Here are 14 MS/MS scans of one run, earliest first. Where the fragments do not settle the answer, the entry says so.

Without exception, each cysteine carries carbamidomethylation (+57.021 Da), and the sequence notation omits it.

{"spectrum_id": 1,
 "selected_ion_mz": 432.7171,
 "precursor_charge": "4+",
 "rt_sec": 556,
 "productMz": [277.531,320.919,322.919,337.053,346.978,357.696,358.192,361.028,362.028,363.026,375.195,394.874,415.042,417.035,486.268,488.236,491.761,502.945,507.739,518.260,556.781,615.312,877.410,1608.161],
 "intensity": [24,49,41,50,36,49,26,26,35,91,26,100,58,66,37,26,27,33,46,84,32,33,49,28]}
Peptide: LRDEHPEHPVDVER - 0.60 / another sequence or form - 0.40
Matched peaks:
ion	m/z
y6++	357.696
b8++	507.739
y4	518.260
b7	877.410

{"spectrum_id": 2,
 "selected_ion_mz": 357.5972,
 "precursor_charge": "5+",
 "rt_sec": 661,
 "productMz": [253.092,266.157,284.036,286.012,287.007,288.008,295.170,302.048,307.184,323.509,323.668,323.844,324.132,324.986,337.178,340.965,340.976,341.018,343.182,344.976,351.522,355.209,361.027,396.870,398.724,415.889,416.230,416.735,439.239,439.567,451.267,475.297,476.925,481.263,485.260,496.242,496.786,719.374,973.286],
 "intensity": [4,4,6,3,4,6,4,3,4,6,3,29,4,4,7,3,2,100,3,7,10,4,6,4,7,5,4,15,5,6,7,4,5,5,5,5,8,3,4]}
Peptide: GAQVIAHDPVSPHTAKR - 0.90
Matched peaks:
ion	m/z
y7+++	266.157
y6++	355.209
y7++	398.724
y12+++	439.239
b5-H2O	451.267
y4	475.297
y13+++	476.925
y9++	496.786

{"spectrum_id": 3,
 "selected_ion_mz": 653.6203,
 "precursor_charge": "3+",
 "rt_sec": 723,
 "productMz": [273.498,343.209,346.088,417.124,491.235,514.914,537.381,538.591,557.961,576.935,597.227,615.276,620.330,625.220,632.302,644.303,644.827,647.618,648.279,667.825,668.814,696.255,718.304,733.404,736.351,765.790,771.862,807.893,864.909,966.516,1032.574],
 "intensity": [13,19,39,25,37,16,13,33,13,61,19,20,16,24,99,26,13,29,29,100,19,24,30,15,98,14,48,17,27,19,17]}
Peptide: DDDAAHAPEREEYVADR - 0.90
Matched peaks:
ion	m/z
b3	346.088
b4	417.124
y14+++	538.591
y15+++	576.935
a6	597.227
y16+++	615.276
b6	625.220
y10++	632.302
p-H2O+++	647.618
y11++	667.825
b7	696.255
y12++	736.351
y13++	771.862
y15++	864.909

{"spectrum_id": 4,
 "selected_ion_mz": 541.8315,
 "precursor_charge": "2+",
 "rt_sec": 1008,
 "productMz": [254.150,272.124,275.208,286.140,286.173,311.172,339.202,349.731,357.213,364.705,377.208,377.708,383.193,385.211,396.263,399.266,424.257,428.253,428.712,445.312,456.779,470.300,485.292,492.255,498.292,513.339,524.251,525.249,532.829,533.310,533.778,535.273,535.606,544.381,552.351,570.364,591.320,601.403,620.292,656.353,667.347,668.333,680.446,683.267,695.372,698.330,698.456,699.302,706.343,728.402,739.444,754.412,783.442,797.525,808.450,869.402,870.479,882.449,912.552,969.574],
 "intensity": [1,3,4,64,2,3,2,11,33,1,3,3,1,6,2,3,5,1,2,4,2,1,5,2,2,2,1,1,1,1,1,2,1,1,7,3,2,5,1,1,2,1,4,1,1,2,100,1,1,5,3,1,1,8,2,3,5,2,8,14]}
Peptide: LGDVPGVGIKK - 0.99
Matched peaks:
ion	m/z
int(VPG)	254.150
int(GDV)	272.124
y2	275.208
b3	286.140
int(PGVG)	311.172
y7++	349.731
a4	357.213
b4	385.211
y8++	399.266
int(PGVGI)	424.257
y4	445.312
y9++	456.779
y10++	485.292
p-H2O++	532.829
y5	544.381
int(PGVGIK)	552.351
y6	601.403
b8	695.372
y7	698.456
y8	797.525
b9	808.450
y9	912.552
y10	969.574

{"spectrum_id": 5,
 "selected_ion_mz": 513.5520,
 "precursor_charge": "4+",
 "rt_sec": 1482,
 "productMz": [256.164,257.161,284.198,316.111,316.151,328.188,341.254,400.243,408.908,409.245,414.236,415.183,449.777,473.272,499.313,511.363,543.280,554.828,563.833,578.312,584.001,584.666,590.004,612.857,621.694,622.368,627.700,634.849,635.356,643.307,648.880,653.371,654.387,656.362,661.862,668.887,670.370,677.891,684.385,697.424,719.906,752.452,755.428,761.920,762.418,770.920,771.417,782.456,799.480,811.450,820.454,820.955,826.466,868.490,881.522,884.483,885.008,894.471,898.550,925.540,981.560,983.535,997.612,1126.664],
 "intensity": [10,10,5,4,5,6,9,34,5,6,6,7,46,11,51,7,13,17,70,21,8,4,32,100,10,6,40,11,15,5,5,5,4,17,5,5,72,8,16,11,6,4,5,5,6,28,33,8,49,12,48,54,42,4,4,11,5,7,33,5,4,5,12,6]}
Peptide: GIIKVGEEVEVVGLRPTQK - 0.99
Matched peaks:
ion	m/z
int(VVG)	256.164
y2-H2O	257.161
b3	284.198
int(VEV)	328.188
int(IKV)	341.254
y7++	400.243
y11+++	409.245
int(KVGE)	414.236
int(VGEE)	415.183
y8++	449.777
y4	473.272
y9++	499.313
b5	511.363
y10-H2O++	554.828
y10++	563.833
y16+++	590.004
y17+++	627.700
y12-H2O++	668.887
y12++	677.891
b7	697.424
y14-H2O++	761.920
y14-H2O++ isotope	762.418
y14++	770.920
y14++ isotope	771.417
y7-NH3	782.456
y7	799.480
y15-H2O++	811.450
y15++	820.454
y15++ isotope	820.955
b8	826.466
y8-NH3	881.522
y8	898.550
b9	925.540
y9	997.612
y10	1126.664

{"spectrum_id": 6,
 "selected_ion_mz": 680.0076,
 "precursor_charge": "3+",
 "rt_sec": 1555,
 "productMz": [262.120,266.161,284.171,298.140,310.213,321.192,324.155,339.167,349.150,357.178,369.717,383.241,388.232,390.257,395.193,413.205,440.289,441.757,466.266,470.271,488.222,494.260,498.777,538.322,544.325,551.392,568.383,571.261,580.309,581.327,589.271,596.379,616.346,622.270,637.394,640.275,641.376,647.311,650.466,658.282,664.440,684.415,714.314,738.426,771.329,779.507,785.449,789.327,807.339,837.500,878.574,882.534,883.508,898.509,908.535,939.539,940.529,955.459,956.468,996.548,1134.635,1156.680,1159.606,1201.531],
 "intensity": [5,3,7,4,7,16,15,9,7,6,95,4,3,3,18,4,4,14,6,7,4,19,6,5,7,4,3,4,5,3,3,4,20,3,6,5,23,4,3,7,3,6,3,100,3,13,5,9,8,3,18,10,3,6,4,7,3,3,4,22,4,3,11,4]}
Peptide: EVQMTSMPPEAVPPGVAAAR - 0.95
Matched peaks:
ion	m/z
int(PEA)	298.140
y7++	321.192
int(PPE)	324.155
b3-H2O	339.167
b3	357.178
y8++	369.717
y4	388.232
int(PPEA)	395.193
y5-NH3	470.271
b4	488.222
int(PPEAV)	494.260
y6	544.325
b5-H2O	571.261
b5	589.271
y13++	616.346
y7	641.376
b6-H2O	658.282
y8	738.426
b7-H2O	789.327
b7	807.339
y9	837.500
y10	908.535
y12	1134.635
b11	1201.531
Likely interfering peptide: KLPVIVEVYGGPTTTVVHK [z=3] - y2 284.171, y3 383.241, b5 551.392, b6 650.466, b7 779.507, b8 878.574, y10 996.548

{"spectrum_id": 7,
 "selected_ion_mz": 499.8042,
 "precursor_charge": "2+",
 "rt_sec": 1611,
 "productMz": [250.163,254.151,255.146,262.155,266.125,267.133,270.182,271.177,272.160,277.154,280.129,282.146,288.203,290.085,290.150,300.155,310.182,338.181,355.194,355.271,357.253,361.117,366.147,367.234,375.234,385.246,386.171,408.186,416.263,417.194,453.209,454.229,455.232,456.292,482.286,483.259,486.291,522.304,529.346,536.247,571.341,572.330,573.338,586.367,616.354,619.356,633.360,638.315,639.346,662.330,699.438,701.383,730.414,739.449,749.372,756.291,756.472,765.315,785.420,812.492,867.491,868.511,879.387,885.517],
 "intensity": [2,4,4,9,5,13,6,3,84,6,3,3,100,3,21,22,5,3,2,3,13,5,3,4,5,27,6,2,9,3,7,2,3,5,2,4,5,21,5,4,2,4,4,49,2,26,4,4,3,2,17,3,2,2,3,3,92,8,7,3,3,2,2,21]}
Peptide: LEGLGLQLR - 0.99
Matched peaks:
ion	m/z
y2-NH3	271.177
a3	272.160
b3-H2O	282.146
y2	288.203
b3	300.155
y3	416.263
y4	529.346
y5	586.367
y7-NH3	739.449
y7	756.472
y8	885.517

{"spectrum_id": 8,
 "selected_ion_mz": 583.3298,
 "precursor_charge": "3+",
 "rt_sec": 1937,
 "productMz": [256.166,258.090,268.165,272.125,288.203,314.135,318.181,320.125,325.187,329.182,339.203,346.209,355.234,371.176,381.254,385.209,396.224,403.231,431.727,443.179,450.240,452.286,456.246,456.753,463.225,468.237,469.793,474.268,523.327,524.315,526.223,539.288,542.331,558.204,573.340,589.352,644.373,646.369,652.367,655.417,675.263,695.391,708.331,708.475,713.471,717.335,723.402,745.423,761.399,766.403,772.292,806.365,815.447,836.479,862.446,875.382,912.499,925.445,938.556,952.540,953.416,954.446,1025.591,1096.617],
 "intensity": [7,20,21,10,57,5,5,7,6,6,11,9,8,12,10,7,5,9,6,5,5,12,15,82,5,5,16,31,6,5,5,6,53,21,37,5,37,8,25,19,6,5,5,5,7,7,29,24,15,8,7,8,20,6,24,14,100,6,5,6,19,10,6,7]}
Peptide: ALAEAPVALPCLPVQAK - 0.99
Matched peaks:
ion	m/z
b3	256.166
int(PC)	258.090
int(APV)	268.165
int(AEA)	272.125
int(PVQ)	325.187
y3-NH3	329.182
int(APVA)	339.203
y3	346.209
int(LPC)	371.176
b4	385.209
int(PVQA)	396.224
b5	456.246
y8++	456.753
y5	542.331
b7	652.367
y6	655.417
b8	723.402
y7	815.447
y8	912.499
y9	1025.591
y10	1096.617
Likely interfering peptide: FGLPTDEDMTAVADLR [z=3] - y2 288.203, b3 318.181, y3 403.231, y4 474.268, y5 573.340, y6 644.373, y7 745.423, b8 875.382

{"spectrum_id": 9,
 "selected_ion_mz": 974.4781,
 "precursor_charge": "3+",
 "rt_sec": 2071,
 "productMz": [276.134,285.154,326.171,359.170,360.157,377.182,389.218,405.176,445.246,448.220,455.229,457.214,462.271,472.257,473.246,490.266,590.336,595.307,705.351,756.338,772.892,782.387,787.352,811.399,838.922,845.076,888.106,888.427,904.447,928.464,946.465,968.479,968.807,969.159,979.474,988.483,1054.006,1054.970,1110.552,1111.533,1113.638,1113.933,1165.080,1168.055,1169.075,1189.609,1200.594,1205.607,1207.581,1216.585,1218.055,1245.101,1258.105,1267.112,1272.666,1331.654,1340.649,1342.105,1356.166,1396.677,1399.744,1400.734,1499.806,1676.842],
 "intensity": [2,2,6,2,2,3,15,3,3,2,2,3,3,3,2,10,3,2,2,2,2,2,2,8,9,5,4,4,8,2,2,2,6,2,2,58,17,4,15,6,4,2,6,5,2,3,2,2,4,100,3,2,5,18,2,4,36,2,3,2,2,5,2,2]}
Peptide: IQFTPDLMPSDITGTDILEEDRTTGR - 0.90
Matched peaks:
ion	m/z
int(QF)	276.134
int(PDL)	326.171
int(QFT-H2O)	359.170
int(DLM)	360.157
int(QFT)	377.182
b3	389.218
int(PDLM)	457.214
a4	462.271
b4-H2O	472.257
b4-NH3	473.246
b4	490.266
y5	590.336
y10++	595.307
y6	705.351
y14++	782.387
y15++	838.922
y23+++	845.076
b8-H2O	928.464
b8	946.465
p-H2O+++	968.479
p-NH3+++	968.807
y18-H2O++	979.474
y18++	988.483
y19++	1054.006
y20++	1110.552
y21++	1168.055
y10	1189.609
y22-H2O++	1207.581
y22++	1216.585
y23-H2O++	1258.105
y23++	1267.112
y24-H2O++	1331.654
y24++	1340.649
y15	1676.842

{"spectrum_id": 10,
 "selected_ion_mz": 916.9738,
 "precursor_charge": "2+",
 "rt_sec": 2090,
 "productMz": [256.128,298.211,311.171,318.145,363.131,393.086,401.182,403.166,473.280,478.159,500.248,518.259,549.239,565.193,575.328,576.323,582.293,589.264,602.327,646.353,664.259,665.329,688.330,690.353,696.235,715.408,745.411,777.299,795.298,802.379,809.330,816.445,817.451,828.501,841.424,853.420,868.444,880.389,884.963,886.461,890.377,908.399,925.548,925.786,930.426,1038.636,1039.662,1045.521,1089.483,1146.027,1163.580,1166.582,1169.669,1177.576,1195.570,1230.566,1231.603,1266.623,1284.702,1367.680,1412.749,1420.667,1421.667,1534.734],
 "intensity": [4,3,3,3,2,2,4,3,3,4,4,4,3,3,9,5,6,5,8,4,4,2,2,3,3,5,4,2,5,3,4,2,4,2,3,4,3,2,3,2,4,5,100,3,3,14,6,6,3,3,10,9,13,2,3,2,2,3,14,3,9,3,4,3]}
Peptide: VSSM[Oxidation]QDMIPLLEQVAR - 0.90
Matched peaks:
ion	m/z
b3-H2O	256.128
int(SM[Oxidation]Q)	363.131
b4-H2O	403.166
y4	473.280
int(SM[Oxidation]QD)	478.159
b5	549.239
y10-H2O++	576.323
y5	602.327
b6	664.259
y6	715.408
b7-H2O	777.299
b7	795.298
y7	828.501
a8	880.389
p-CH4SO++	884.963
b8-H2O	890.377
b8	908.399
y8	925.548
y9	1038.636
y10	1169.669
b11	1231.603
y11	1284.702
y12	1412.749

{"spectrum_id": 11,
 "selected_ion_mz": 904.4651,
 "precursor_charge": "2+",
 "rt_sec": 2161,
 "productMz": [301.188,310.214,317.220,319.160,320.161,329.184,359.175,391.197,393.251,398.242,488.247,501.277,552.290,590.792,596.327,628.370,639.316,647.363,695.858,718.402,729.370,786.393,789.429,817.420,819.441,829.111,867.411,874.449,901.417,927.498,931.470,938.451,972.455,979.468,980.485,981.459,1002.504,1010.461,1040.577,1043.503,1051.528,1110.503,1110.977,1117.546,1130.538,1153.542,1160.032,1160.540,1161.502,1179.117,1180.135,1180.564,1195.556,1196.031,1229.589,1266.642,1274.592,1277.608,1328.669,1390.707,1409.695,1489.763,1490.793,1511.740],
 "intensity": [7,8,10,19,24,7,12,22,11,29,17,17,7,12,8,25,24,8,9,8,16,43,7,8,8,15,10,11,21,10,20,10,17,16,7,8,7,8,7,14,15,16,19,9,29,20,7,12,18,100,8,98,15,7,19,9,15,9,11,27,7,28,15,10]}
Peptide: AIEQVMEHLEPLVTGAA - 0.90
Matched peaks:
ion	m/z
int(PLV)	310.214
y4	319.160
int(VTGA)	329.184
int(QVM)	359.175
b10++	590.792
y7	628.370
b11++	639.316
b12++	695.858
b8	938.451
b9	1051.528
b10	1180.564
b11	1277.608
b12	1390.707
b13	1489.763

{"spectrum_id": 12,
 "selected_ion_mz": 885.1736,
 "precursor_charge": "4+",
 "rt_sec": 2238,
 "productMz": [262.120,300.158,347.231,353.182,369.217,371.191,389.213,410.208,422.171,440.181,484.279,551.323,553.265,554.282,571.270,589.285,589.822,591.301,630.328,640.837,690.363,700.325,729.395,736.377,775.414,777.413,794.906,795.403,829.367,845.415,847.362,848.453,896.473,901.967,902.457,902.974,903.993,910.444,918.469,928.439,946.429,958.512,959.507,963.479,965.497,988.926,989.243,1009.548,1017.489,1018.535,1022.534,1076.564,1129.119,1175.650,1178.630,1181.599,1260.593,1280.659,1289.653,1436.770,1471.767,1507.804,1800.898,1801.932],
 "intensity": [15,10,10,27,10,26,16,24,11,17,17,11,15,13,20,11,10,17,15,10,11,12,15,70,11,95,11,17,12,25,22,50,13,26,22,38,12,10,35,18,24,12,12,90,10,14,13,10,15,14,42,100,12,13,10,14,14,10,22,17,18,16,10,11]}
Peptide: EASSTIEEVANEGGEETPTVAFNVLDAPEGFTVK - 0.90
Matched peaks:
ion	m/z
int(FN)	262.120
int(EVA)	300.158
y3	347.231
int(PTVA)	369.217
y7++	389.213
y5	551.323
b6-H2O	571.270
b6	589.285
int(PTVAFN)	630.328
b7-H2O	700.325
y7	777.413
y15-NH3++	795.403
b8-H2O	829.367
b8	847.362
y8	848.453
y17++	902.974
b9-H2O	928.439
b9	946.429
y9	963.479
b10	1017.489
y10	1076.564
y11	1175.650
y12	1289.653
y13	1436.770
y14	1507.804

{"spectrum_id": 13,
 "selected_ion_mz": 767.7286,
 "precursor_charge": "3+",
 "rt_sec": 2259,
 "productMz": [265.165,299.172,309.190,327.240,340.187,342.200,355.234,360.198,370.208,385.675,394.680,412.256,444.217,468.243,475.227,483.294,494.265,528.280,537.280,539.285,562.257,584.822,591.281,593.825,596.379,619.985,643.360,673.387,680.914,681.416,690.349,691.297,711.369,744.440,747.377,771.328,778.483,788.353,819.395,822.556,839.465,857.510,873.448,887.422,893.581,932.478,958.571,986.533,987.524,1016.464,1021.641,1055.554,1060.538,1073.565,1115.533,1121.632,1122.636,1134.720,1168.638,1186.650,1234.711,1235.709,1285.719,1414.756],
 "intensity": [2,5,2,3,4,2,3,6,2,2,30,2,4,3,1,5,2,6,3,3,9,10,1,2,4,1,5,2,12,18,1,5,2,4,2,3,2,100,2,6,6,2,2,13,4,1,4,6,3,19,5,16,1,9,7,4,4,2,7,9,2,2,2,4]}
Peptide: IGAIQIGDAFSLVEVPESDANR - 0.99
Matched peaks:
ion	m/z
int(QIG)	299.172
a4	327.240
int(LVE)	342.200
b4	355.234
y3	360.198
int(GAIQ)	370.208
y7-H2O++	385.675
y7++	394.680
int(IQIG)	412.256
y8++	444.217
y4	475.227
b5	483.294
y5	562.257
b6	596.379
y6	691.297
y7-NH3	771.328
y7	788.353
b9	839.465
y8	887.422
b10	986.533
y9	1016.464
b11-H2O	1055.554
b11	1073.565
y10	1115.533
b12-H2O	1168.638
b12	1186.650
b13	1285.719
b14	1414.756
Likely interfering peptide: ATPEIQAPLAALLPK [z=2] - b7 711.369, y9 893.581, y10 1021.641, y11 1134.720

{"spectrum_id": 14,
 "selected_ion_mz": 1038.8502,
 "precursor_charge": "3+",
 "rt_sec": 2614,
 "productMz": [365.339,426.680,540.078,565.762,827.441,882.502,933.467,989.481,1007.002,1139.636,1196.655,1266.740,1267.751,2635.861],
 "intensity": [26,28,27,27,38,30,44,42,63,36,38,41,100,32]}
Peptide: IGGDVDDAFVLFPDPMGATGGSLSTAISLYK - 0.60 / another sequence or form - 0.40
Matched peaks:
ion	m/z
y17++	827.441
y8	882.502
y19++	933.467
y20++	1007.002
y11	1139.636
y12	1196.655

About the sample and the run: The specimen is from Myxococcus xanthus DK 1622. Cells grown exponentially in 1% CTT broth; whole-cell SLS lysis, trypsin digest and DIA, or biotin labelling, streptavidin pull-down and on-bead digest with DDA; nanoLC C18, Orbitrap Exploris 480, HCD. The sample: strain: DK1622 background; material: cells. Digestion protease: trypsin. The instrument was Orbitrap Exploris 480, and the fragmentation method was HCD.